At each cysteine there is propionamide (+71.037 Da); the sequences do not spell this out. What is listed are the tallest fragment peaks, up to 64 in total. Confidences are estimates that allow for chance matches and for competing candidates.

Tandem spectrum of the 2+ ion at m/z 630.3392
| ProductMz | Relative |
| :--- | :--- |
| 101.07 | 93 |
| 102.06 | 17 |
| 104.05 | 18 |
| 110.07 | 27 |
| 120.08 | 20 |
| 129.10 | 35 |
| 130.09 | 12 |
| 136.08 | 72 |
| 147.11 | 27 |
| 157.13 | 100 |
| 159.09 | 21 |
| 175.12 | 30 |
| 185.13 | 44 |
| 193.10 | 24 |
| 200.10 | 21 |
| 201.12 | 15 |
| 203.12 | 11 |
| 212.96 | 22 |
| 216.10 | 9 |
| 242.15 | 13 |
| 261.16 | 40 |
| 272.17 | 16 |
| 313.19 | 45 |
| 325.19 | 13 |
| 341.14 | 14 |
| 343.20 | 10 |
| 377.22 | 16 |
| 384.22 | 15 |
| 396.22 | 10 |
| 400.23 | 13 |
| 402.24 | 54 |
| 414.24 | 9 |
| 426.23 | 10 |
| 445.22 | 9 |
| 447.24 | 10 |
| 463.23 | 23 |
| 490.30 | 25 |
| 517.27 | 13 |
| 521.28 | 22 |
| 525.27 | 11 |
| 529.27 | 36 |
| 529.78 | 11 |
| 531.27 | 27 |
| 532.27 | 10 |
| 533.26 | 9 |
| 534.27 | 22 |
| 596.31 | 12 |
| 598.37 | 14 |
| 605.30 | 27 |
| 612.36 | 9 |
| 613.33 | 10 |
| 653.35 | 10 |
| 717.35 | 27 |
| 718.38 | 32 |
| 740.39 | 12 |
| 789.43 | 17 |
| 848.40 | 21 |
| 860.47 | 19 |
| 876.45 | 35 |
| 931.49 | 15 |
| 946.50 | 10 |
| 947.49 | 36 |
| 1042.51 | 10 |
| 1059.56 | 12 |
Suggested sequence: ALQASALAAW(ox)GGK, moderate
Measured neutral mass: 1258.664 Da
Fragment assignments:
| m/z | ion |
|---|---|
| 147.11 | y1 |
| 261.16 | y3 |
| 463.23 | y4 |
| 534.27 | y5 |
| 605.30 | y6 |
| 718.38 | y7 |
| 789.43 | y8 |
| 876.45 | y9 |
| 947.49 | y10 |
| 185.13 | b2 |
| 313.19 | b3 |
| 384.22 | b4 |
| 129.10 | y1-H2O |
| 130.09 | y1-NH3 |
| 445.22 | y4-H2O |
| 529.27 | y11-H2O^2 |
| 525.27 | b6-NH3 |
| 157.13 | a2 |
| 343.20 | internal-ASAL |
| 101.07 | Imm-Q |
| 159.09 | Imm-W |

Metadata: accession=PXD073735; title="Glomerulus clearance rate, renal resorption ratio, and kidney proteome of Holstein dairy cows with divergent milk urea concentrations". Origin (species): Bos taurus. Sample details: strain: German Holstein; material: kidney cortex and medulla; medium: total mixed ration, 15% crude protein. Proteins were proteolysed with trypsin. Acquisition instrument: Q Exactive HF.